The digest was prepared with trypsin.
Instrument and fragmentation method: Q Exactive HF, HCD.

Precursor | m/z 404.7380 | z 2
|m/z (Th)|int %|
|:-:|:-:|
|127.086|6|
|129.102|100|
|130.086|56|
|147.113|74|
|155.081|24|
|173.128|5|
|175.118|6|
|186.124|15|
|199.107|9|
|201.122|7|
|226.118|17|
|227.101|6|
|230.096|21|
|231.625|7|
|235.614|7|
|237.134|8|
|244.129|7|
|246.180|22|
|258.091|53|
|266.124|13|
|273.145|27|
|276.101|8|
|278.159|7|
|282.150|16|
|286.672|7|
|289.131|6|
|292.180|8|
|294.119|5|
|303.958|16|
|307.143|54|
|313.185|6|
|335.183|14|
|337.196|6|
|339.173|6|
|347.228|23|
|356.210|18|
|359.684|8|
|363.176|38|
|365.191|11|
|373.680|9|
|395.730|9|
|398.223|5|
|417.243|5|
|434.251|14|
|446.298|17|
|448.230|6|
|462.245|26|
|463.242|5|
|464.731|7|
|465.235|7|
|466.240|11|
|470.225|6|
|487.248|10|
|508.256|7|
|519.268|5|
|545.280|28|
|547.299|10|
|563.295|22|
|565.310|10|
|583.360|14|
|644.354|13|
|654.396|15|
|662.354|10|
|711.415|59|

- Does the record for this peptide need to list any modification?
  No, there is none to report.

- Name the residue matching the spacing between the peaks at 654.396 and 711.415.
  The spacing comes out at 57.019. That corresponds to glycine (G), residue mass 57.021.

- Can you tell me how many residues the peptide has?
  A total of 8 residues.

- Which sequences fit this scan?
  1) PGAHVTVK 0.99

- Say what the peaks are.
  y1 +K at 147.11, y2 +V at 246.18, y3 +T at 347.23, y4 +V at 446.30, y5 +H at 583.36, y5 2+ at 292.18, y6 +A at 654.40, y7 +G at 711.42, y7 2+ at 356.21, b2 +PG at 155.08, b3 +A at 226.12, b4 +H at 363.18, b5 +V at 462.25, b5 2+ at 231.63, b6 +T at 563.30, b6 2+ at 282.15, b7 +V at 662.35, y1-H2O at 129.10, y1-NH3 at 130.09, b6-H2O at 545.28, b6-H2O 2+ at 273.15, b7-H2O at 644.35, a2 at 127.09, a4 at 335.18, a5 at 434.25, parent-H2O 2+ at 395.73, internal-VT-CO at 173.13, internal-VT at 201.12, internal-HV at 237.13, internal-GAH at 266.12, internal-GAHV at 365.19

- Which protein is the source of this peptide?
  Heterogeneous nuclear ribonucleoproteins A2/B1 (HNRNPA2B1, P22626), residues 105 to 112.

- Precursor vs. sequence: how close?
  Error in ppm: +1.4 (calculated m/z 404.7374).

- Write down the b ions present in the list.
  b2, b3, b4, b5, b6 and b7.